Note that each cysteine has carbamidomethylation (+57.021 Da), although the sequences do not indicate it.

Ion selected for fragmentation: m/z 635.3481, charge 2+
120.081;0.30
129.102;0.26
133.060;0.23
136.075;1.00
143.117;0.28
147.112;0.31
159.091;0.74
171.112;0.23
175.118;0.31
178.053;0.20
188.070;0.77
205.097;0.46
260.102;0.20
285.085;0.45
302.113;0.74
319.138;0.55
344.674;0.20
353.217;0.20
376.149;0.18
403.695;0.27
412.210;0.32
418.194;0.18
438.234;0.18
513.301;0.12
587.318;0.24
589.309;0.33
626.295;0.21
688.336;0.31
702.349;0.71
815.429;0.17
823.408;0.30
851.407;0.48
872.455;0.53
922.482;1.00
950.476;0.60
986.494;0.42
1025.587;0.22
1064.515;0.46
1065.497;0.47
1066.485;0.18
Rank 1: LGLNGIDNGQIR (confident)
Modifications: none
Precursor mass error: -1.6 ppm
Backbone bonds with an ion: 7 of 11
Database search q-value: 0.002
Observed mass: 1268.682 Da
Peak identities:
143.12  a2
171.11  b2
175.12  y1
438.23  b5-NH3
587.32  y5
702.35  y6
815.43  y7
872.46  y8
986.49  y9

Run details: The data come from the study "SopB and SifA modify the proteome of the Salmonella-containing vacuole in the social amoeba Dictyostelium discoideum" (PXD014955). Species listed for the study: Dictyostelium discoideum and Salmonella enterica subsp. enterica serovar Typhimurium str. 14028S. Digestion enzyme: trypsin. Acquired on Q Exactive with HCD.